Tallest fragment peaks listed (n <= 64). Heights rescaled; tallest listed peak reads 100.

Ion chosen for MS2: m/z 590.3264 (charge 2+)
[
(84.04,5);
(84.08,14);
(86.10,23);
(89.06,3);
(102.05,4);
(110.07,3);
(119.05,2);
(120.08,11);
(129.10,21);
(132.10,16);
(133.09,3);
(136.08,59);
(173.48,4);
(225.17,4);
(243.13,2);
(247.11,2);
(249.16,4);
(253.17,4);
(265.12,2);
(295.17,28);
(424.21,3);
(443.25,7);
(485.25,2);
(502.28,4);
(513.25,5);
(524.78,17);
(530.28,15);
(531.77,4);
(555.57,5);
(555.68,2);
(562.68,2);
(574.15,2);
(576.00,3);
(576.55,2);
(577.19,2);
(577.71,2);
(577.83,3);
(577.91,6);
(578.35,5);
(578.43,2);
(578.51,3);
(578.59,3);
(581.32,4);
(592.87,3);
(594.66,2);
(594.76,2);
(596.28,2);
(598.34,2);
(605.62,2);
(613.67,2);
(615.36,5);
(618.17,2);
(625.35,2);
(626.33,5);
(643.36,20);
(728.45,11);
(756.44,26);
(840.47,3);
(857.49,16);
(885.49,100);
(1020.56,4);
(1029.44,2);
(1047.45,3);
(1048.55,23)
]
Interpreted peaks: b7 (885.49), immonium Y (136.08), y2 (295.17), b6 (756.44), b8 (1048.55), immonium L/I (86.10), b5 (643.36), b8^2 (524.78), a7 (857.49), y1 (132.10), b4 (530.28), a6 (728.45), b7^2 (443.25), immonium E-H2O (84.04), b5-NH3 (626.33), a5 (615.36), b4-NH3 (513.25), immonium E (102.05), a4 (502.28), a8 (1020.56), b2-NH3 (253.17), parent-H2O^2 (581.32), y3 (424.21), b5-H2O (625.35), EL internal (243.13)
Candidate peptides:
1. RIMELLEYI (secure)
PTMs: none | Elemental formula: C54H90N12O15S | Monoisotopic mass: 1178.6369 Da | Error: +1.1 ppm | Bonds covered: 5 of 8 | Protein match: Mitogen-activated protein kinase kinase kinase 4 (MAP3K4, Q9Y6R4) | Position in protein: 356-364 | Measured neutral mass: 1178.638 Da

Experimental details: Species sampled: Homo sapiens. Sample details: run type: fraction series; strain: SK-N-MC expressing HLA-A*02:01; material: cells; health: Ewing sarcoma; treatment: interferon gamma; dose: 100 IU/mL; time: 24 h; extract: HLA class I peptides (bb7.2 immunoprecipitation); fraction: 6. These are peptides measured without any protease digest. The measurements used Orbitrap Fusion as the mass spectrometer and HCD for fragmentation.